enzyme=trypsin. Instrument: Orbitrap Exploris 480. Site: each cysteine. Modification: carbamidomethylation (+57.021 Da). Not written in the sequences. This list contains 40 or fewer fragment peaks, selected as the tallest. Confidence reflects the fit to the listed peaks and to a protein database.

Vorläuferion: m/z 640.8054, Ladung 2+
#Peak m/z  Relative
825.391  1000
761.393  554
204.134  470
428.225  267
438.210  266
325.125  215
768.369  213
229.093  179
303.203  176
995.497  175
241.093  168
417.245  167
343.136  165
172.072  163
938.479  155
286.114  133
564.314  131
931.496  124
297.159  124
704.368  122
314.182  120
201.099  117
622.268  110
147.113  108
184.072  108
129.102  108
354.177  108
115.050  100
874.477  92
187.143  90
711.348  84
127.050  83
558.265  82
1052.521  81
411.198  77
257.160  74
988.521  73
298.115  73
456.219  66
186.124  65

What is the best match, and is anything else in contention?
GGGGGGLGGM[+15.9949]FNVGK
Assignment confidence: 99%

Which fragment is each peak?
y1 +K 147.11, y2 +G 204.13, y3 +V 303.20, y4 +N 417.25, y5 +F 564.31, y6 +M[+15.9949] 711.35, y7 +G 768.37, y8 +G 825.39, y9 +L 938.48, y10 +G 995.50, y11 +G 1052.52, b2 +GG 115.05, b3 +G 172.07, b4 +G 229.09, b5 +G 286.11, b6 +G 343.14, b7 +L 456.22, y1-H2O 129.10, y2-H2O 186.12, y7-CH4SO 704.37, y8-CH4SO 761.39, y9-CH4SO 874.48, y10-CH4SO 931.50, y11-CH4SO 988.52, b6-H2O 325.13, b7-H2O 438.21, a4 201.10, a7 428.23

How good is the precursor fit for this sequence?
The deviation from the calculated m/z of 640.8062 is -1.3 ppm.

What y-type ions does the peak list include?
y1, y2, y3, y4, y5, y6, y7, y8, y9, y10 and y11.

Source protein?
Mitochondrial inner membrane m-AAA protease component YTA10 (AFG3, P39925), residues 257 to 271.

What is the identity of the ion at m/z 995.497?
m/z 995.497 is assigned as y10, that is, the last 10 residues (GLGGMFNVGK), charge 1+.